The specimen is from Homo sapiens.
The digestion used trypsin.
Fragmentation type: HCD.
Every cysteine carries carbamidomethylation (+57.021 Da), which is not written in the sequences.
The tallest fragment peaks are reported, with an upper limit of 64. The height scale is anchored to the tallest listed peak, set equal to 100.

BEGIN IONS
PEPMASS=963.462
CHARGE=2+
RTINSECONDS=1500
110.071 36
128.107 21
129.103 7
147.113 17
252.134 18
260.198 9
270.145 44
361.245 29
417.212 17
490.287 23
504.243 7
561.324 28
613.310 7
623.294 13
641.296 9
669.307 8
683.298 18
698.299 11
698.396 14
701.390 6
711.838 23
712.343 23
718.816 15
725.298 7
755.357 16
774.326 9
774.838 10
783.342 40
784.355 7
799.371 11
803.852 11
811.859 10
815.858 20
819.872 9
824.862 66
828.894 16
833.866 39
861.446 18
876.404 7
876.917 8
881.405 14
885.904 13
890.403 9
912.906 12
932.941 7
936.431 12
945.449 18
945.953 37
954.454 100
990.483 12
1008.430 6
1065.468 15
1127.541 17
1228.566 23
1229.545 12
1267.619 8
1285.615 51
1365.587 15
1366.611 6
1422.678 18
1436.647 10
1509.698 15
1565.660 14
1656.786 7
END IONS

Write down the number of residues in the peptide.
Its length is 16 residues.

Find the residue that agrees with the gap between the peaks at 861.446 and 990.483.
The observed gap, 129.037, agrees with the residue mass of glutamate (E), 129.043.

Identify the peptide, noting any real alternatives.
  [Acetyl]-LNFSHGTHEYHAETIK: firm

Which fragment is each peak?
147.113	y_1
260.198	y_2
361.245	y_3
490.287	y_4
561.324	y_5
698.396	y_6
861.446	y_7
990.483	y_8
1127.541	y_9
1285.615	y_11
1422.678	y_12
711.838	y_12^2
1509.698	y_13
755.357	y_13^2
1656.786	y_14
828.894	y_14^2
885.904	y_15^2
270.145	b_2
417.212	b_3
504.243	b_4
641.296	b_5
799.371	b_7
936.431	b_8
1065.468	b_9
1365.587	b_11
683.298	b_11^2
1436.647	b_12
718.816	b_12^2
1565.660	b_13
783.342	b_13^2
833.866	b_14^2
890.403	b_15^2
129.103	y_1-H2O
1267.619	y_11-H2O
819.872	y_14-H2O^2
876.917	y_15-H2O^2
252.134	b_2-H2O
623.294	b_5-H2O
774.326	b_13-H2O^2
774.838	b_13-NH3^2
824.862	b_14-H2O^2
881.405	b_15-H2O^2
128.107	a_1
613.310	a_5
954.454	p-H2O^2
110.071	imm(H)
712.343	y_12^2 isotope

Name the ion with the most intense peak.
m/z 954.454 represents p-H2O^2, namely the whole peptide after loss of water.

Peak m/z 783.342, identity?
m/z 783.342 is assigned as b_13^2, that is, the first 13 residues (LNFSHGTHEYHAE), charge 2+.